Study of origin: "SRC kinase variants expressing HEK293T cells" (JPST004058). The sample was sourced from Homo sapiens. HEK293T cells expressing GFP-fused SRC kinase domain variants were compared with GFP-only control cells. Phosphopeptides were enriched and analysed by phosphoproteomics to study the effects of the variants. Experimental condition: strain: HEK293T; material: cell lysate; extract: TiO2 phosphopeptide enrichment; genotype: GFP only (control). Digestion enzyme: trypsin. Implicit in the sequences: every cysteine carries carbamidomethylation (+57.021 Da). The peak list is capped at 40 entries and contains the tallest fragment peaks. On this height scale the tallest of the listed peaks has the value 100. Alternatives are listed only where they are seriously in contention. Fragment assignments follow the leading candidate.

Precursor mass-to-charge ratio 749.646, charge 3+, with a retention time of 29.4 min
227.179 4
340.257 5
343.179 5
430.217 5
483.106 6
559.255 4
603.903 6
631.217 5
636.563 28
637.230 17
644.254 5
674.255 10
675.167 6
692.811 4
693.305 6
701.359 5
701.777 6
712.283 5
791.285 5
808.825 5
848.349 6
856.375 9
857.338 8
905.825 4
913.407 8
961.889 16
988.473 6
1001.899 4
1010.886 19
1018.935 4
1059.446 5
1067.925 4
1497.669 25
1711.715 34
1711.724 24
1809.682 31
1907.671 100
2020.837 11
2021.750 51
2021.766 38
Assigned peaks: 430.22 [y7(2+)] | 988.47 [y8] | 559.26 [y9(2+)] | 905.83 [y14(2+)] | 1907.67 [y15] | 636.56 [y15(3+)] | 1010.89 [y16(2+)] | 674.26 [y16(3+)] | 227.18 [b2] | 340.26 [b3] | 1809.68 [y15-98] | 961.89 [y16-98(2+)]
Sequences that fit:
1. IILPDDS(+79.97)S(+79.97)EEENNVNDKR (0.90)
Modified residues: phosphorylation on S7 and phosphorylation on S8
Chemical formula: C85H141N25O42P2
Calculated mass: 2245.9141 Da
Share of listed intensity explained: 42%
Bonds covered: 6 of 17
Source protein: Fanconi anemia group M protein (FANCM, Q8IYD8)
Taxon: Homo sapiens
Measured neutral mass: 2245.916 Da